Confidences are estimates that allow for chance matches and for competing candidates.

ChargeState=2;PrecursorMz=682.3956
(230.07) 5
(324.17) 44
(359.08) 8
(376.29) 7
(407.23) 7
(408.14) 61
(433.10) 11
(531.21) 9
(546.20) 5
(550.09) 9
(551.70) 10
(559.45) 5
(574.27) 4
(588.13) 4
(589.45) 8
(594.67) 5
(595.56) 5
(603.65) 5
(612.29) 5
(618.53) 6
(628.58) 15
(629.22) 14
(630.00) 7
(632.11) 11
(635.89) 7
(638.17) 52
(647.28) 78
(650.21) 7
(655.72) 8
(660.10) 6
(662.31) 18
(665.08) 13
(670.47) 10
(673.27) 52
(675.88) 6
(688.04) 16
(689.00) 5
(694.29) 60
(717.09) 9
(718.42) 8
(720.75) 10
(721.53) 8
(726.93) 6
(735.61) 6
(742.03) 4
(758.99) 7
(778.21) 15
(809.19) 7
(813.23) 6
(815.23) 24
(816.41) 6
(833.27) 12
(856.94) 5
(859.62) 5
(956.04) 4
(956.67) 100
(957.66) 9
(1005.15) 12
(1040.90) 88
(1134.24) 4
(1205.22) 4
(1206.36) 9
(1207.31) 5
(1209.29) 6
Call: (tmt)-ETAGETLGK(tmt) 0.99
Error: +0.4 ppm; Backbone bonds with an ion: 7 of 8; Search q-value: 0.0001; Source protein: D-glucuronyl C5-epimerase (Glce, Q9EPS3); Residues: 525-533; Precursor neutral mass: 1362.777 Da; Residues the ladder does not order: T2-A3
Interpreted peaks:
  324.17 y4 2+
  359.08 b1
  376.29 y1
  408.14 y6-H2O 2+
  433.10 y2
  531.21 b3
  546.20 y3
  588.13 b4
  629.22 y4-H2O
  647.28 y4
  673.27 p-H2O 2+
  717.09 b5
  815.23 y6-H2O
  833.27 y6

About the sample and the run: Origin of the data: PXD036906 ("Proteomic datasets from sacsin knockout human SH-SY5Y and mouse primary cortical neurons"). This one is from Mus musculus. Cleavage enzyme: trypsin. The fragmentation method was CID. Fragment masses are of low resolution, good to about 0.5 m/z.